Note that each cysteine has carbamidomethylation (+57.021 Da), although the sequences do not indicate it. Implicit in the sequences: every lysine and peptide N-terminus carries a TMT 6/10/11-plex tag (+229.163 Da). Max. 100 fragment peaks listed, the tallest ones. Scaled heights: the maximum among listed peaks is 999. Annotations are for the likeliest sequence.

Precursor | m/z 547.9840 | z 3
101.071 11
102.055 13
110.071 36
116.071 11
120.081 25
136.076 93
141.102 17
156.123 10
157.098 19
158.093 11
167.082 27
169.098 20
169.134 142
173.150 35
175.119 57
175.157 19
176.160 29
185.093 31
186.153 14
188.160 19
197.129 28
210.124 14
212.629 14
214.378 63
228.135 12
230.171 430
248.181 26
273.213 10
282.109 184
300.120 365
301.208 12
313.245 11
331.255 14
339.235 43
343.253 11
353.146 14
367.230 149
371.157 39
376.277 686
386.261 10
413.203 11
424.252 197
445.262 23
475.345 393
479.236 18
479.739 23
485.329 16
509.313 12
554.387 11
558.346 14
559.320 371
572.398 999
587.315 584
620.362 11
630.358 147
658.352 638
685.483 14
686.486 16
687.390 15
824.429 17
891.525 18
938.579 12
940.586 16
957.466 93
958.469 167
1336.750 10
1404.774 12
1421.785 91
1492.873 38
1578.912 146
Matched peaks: 110.071 imm(H), 136.076 imm(Y), 141.102 AP-CO internal, 157.098 PS-CO internal, 167.082 PS-H2O internal, 169.098 AP internal, 169.134 PV-CO internal, 185.093 PS internal, 197.129 PV internal, 212.629 b2++, 230.171 intact tag, 282.109 PSD-H2O internal, 300.120 PSD internal, 339.235 a1, 367.230 b1, 371.157 APSD internal, 376.277 y1, 413.203 PSDL internal, 424.252 b2, 475.345 y2, 479.236 b7++, 554.387 y3-H2O, 559.320 a3, 572.398 y3, 587.315 b3, 630.358 a4, 658.352 b4, 685.483 y4, 824.429 b6-H2O, 957.466 b7
Candidate: HGYAPSDLPVK
Probability correct: 99%
PTMs: only the fixed ones | Calculated mass: 1640.9292 Da | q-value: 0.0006 | From protein: General transcription factor 3C polypeptide 5 (GTF3C5, Q9Y5Q8) | Protein positions: 329-339 | Organism: Homo sapiens | Neutral mass: 1640.930 Da

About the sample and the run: Organism(s): Homo sapiens. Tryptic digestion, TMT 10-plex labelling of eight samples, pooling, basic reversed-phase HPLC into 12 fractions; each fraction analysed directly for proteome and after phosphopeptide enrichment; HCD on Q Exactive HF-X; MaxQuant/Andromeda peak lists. The sample: strain: iPSC line with NKX2-1 GFP and SFTPC tdTomato reporters; material: iPSC-derived alveolar epithelial type 2 cells; genotype: doxycycline-inducible KRAS G12D in AAVS1; extract: whole proteome; tmt mix: doxycycline vs vehicle. The proteins were cleaved with trypsin. Which instrument? Q Exactive HF-X. Multiply charged fragments may be listed at their singly charged m/z, since the data were charge-deconvoluted.